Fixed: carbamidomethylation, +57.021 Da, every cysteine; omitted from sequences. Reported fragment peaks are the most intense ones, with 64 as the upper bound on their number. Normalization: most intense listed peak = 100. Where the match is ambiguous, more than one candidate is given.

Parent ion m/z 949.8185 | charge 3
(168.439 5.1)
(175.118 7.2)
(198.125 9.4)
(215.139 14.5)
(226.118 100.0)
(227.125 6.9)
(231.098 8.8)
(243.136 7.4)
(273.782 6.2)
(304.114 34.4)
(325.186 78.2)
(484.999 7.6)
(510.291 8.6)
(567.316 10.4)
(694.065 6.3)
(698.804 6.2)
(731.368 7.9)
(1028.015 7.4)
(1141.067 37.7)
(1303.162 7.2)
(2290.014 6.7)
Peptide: LEPQVPEQWAEMELTVQRPGPVSAR
Chance of being right: 0.60
Alternative assignments: none in contention
Peak annotations:
- 175.12: y1
- 1028.02: y18^2
- 1141.07: y20^2
- 1303.16: y23^2
- 243.14: b2
- 567.32: b5
- 215.14: a2
- 325.19: PQV internal

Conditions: The sample was sourced from Bos taurus. Frozen pituitary tissue was bead-homogenised and the protein extracted, then digested with the PreOmics iST kit. Label-free LC-MS/MS used an M-Class UPLC coupled to a Q Exactive HF-X in random order. Proteins were quantified with MaxQuant. Experimental condition: material: anterior pituitary; time: 21 weeks of age. The protease here was trypsin. Precursor fragmentation: HCD.